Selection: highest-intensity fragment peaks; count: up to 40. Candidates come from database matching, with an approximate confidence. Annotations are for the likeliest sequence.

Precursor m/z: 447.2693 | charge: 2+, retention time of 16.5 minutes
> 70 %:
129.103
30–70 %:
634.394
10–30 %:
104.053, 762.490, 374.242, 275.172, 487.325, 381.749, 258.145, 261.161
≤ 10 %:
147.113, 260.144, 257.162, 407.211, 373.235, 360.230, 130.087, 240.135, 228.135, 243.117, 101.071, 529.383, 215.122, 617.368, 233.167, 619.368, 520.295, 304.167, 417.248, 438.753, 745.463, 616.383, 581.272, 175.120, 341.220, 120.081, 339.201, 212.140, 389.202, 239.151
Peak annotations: {"101.071": "immonium Q", "104.053": "immonium M", "120.081": "immonium F", "129.103": "y1-H2O", "130.087": "y1-NH3", "147.113": "y1", "228.135": "int VQ", "233.167": "int FL-CO", "243.117": "b2-NH3", "257.162": "y2-H2O", "258.145": "y2-NH3", "260.144": "b2", "261.161": "int FL", "275.172": "y2", "341.220": "int LVQ", "360.230": "int FLV", "373.235": "y6-NH3^2", "374.242": "y3", "381.749": "y6^2", "389.202": "b3-H2O", "407.211": "b3", "438.753": "precursor-NH3^2", "487.325": "y4", "520.295": "b4", "617.368": "y5-NH3", "619.368": "b5", "634.394": "y5", "745.463": "y6-NH3", "762.490": "y6"}
Peptide: MKFLVQK
Match probability: 99%
Modifications: none | Elemental formula: C42H72N10O9S | Theoretical neutral mass: 892.5204 Da | Error: +4.0 ppm | Explained intensity: 93% | Protein: Aspartokinase (SAMN02745219_00325, A0A1M6B6H7) | Observed mass: 892.524 Da | Order not fixed by the main ion series: none

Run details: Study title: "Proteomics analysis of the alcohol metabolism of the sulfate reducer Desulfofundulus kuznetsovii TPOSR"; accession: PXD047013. Sample from Desulfofundulus sp. TPOSR. Recorded for this sample: strain: TPOSR (DSM 110707); genome: GCF_011393055.1; material: cells; treatment: lactate (20 mM) as electron donor; time: mid-exponential phase. The protease here was trypsin. Fragment spectra were generated by HCD and measured on Orbitrap Exploris 480.